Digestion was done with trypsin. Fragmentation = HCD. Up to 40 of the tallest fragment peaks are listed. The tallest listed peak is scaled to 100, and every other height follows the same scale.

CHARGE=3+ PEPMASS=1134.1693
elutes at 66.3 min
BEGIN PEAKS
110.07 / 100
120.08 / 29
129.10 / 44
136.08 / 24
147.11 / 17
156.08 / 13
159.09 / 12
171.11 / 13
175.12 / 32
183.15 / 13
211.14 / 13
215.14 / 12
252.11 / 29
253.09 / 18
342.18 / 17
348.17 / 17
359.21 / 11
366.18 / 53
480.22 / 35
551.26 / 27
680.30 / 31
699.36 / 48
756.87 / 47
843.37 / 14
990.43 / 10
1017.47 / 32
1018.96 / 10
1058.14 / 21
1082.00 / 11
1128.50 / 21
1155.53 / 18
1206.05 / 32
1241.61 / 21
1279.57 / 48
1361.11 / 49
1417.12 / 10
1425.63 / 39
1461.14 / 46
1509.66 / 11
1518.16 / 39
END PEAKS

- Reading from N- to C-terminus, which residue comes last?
  Arginine, i.e. R.

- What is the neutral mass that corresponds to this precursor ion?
  3399.486 Da, i.e. (m/z − 1.00728) × 3.

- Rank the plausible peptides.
    IDHNAEYFTFEGWYDDRPSSFMVYAPSR: 0.99

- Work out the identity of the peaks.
  175.12 y1 +R | 359.21 y3 +PS | 1241.61 y11 | 699.36 y12^2 +R | 756.87 y13^2 +D | 1017.47 y17^2 | 1082.00 y18^2 +E | 1155.53 y19^2 +F | 1206.05 y20^2 +T | 1279.57 y21^2 +F | 1361.11 y22^2 +Y | 1425.63 y23^2 +E | 1461.14 y24^2 +A | 1518.16 y25^2 +N | 1058.14 y26^3 +H | 366.18 b3 +IDH | 480.22 b4 +N | 551.26 b5 +A | 680.30 b6 +E | 843.37 b7 +Y | 990.43 b8 +F | 342.18 y3-17 | 1417.12 y23-17^2 | 1509.66 y25-17^2 | 348.17 b3-18 | 1128.50 parent-17^3 | 252.11 int. HN | 253.09 int. DH | 110.07 imm H | 120.08 imm F | 136.08 imm Y | 159.09 imm W